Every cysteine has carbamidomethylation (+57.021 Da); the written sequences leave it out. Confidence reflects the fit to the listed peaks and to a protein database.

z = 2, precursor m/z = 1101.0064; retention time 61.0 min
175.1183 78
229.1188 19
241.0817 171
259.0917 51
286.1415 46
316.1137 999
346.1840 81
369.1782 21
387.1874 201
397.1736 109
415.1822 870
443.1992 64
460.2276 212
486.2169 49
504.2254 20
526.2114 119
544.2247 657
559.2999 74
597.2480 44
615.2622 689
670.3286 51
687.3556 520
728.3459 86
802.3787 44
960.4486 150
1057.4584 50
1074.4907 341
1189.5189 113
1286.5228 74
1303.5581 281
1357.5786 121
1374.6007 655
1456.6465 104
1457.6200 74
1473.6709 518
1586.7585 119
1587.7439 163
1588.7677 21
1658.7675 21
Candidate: [Acetyl]-SEGVEAIVANDNGTDQVNGNR
Confidence: 99%
Competing matches: none
Chemical formula: C87H141N29O38 | Calculated mass: 2199.9992 Da | Precursor mass error: -0.4 ppm | Intensity explained: 95% | Cleavages seen: 17 of 20 | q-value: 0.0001 | Protein: Auxin transporter protein 1 (AUX1, Q96247) | Protein's organism: Arabidopsis thaliana | Precursor neutral mass: 2199.998 Da
Peaks accounted for:
316.1137  b3
415.1822  b4
615.2622  b6
544.2247  b5
1374.6007  y13
687.3556  y6
1473.6709  y14
1074.4907  y10
1303.5581  y12
460.2276  y4
387.1874  a4
241.0817  b2-H2O
960.4486  y9
1357.5786  y13-NH3
1586.7585  y15
526.2114  b5-H2O
1189.5189  y11
397.1736  b4-H2O
1456.6465  y14-NH3
728.3459  b7
346.1840  y3
175.1183  y1
559.2999  y5
1286.5228  y12-NH3
443.1992  y4-NH3
259.0917  b2
670.3286  y6-NH3
1057.4584  y10-NH3
286.1415  int(EGV)
597.2480  b6-H2O
802.3787  y7
229.1188  int(VE)

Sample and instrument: The sample is from Arabidopsis thaliana. The study sought candidate interactors of post-Golgi Rab GTPases in Arabidopsis roots. GFP-tagged RAB-A5c, RAB-A2a and RAB-G3f were pulled down with anti-GFP beads from crosslinked microsomes, with untagged wild-type Col-0 plants as control, about three replicates per line. Interactor lists were ranked by comparing the proteomes. Digest: trypsin. These spectra were measured on Q Exactive.